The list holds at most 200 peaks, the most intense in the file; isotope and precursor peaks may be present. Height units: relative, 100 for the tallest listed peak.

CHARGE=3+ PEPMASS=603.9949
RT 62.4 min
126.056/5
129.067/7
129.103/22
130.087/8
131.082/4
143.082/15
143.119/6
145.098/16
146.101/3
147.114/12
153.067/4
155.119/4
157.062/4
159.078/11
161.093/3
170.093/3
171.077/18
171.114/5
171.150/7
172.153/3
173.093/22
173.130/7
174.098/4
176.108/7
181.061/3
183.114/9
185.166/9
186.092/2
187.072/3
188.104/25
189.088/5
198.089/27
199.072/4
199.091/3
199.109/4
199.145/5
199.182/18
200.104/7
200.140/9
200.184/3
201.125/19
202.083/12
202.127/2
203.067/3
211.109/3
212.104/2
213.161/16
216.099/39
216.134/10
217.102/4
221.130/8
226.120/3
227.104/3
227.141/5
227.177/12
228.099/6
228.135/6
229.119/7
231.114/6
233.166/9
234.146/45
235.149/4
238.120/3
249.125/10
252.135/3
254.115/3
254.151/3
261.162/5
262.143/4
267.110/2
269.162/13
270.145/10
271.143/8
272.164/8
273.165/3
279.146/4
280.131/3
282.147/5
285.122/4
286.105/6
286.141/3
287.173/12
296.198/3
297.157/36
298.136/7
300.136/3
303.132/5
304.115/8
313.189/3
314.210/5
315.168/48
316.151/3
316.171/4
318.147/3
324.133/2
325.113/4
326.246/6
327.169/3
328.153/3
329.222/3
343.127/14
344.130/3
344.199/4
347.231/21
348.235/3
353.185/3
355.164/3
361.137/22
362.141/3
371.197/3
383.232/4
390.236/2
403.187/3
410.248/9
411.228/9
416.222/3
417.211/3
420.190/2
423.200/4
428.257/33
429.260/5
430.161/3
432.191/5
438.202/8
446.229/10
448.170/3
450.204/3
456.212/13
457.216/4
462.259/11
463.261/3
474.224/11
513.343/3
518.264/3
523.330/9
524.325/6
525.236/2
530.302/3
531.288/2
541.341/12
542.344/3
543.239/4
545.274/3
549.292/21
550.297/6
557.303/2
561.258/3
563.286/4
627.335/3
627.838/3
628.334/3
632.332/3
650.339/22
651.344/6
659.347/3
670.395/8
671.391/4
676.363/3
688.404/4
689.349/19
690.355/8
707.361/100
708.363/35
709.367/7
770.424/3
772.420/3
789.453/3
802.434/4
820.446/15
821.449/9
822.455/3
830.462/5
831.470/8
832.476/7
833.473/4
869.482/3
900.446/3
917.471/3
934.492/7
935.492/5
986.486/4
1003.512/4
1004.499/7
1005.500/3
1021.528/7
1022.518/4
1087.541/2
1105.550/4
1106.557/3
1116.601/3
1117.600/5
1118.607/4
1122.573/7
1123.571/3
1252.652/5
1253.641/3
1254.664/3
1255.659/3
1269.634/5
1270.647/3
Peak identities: y1 +K (147.114); y2 +S (234.146); y3 +I (347.231); y4 +D (462.259); y5 +S (549.292); y6 +T (650.339); y7 +G (707.361); y8 +L (820.446); y9 +N (934.492); y10 +S (1021.528); y11 +T (1122.573); y12 +F (1269.634); b2 +NT (216.099); b3 +V (315.168); b4 +L (428.257); b5 +I (541.341); b6 +F (688.404); b7 +T (789.453); y1-H2O (129.103); y1-NH3 (130.087); y2-H2O (216.134); y3-H2O (329.222); y6-H2O (632.332); y7-H2O (689.349); y8-H2O (802.434); y9-NH3 (917.471); y10-H2O (1003.512); y10-NH3 (1004.499); y11-NH3 (1105.550); b2-H2O (198.089); b2-NH3 (199.072); b3-H2O (297.157); b4-NH3 (411.228); b5-H2O (523.330); b6-H2O (670.395); a2 (188.104); a3 (287.173); a5 (513.343); internal GT-CO (131.082); internal LG-CO (143.119); internal GT (159.078); internal TS-CO (161.093); internal TS-H2O (171.077); internal LG (171.114); internal TV-CO (173.130); internal TV-H2O (183.114); internal VL-CO (185.166); internal TS (189.088); internal LI-CO (199.182); internal NL-CO (200.140); internal TV (201.125); internal SN (202.083); internal SD (203.067); internal VL (213.161); internal FT-CO (221.130); internal LI (227.177); internal NL (228.135); internal DI (229.119); internal FT-H2O (231.114); internal IF-CO (233.166); internal FT (249.125); internal LGT-H2O (254.151); internal IF (261.162); internal LGT (272.164); internal TSN-H2O (285.122); internal TSD-H2O (286.105); internal TVL-H2O (296.198); internal TSN (303.132); internal TSD (304.115); internal TVL (314.210); internal SDI (316.151); internal VLI (326.246); internal GTSD (361.137); internal SDIS (403.187); internal FTSN (450.204); b2-H2O isotope (199.091); internal LI-CO isotope (200.184); internal TV isotope (202.127); b2 isotope (217.102); y2 isotope (235.149); internal LGT isotope (273.165); b3 isotope (316.171); y3 isotope (348.235); internal GTSD isotope (362.141); b4 isotope (429.260); y4 isotope (463.261); b5 isotope (542.344); y5 isotope (550.297); y6 isotope (651.344); y7-H2O isotope (690.355); y7 isotope (708.363); y7 2nd isotope (709.367); y8 isotope (821.449); y8 2nd isotope (822.455); y9 isotope (935.492); y10-NH3 isotope (1005.500); y11-NH3 isotope (1106.557); y11 isotope (1123.571); y12 isotope (1270.647)
Candidates:
* NTVLIFTSNLGTSDISK (0.99)
Modified residues: none
Chemical formula: C79H132N20O28
Theoretical neutral mass: 1808.9520 Da
Precursor mass error: +6.0 ppm
Explained intensity: 69%
Backbone bonds with an ion: 15 of 16
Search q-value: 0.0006
From protein: ATP-dependent Clp protease ATP-binding subunit ClpC1 (clpC1, A0R574)
Residues: 659-675
Organism: Mycolicibacterium smegmatis

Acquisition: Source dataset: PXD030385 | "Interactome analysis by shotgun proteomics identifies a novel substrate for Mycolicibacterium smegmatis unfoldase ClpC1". Sample: Mycolicibacterium smegmatis MC2 155. The protease used was trypsin. Data acquired on Q Exactive.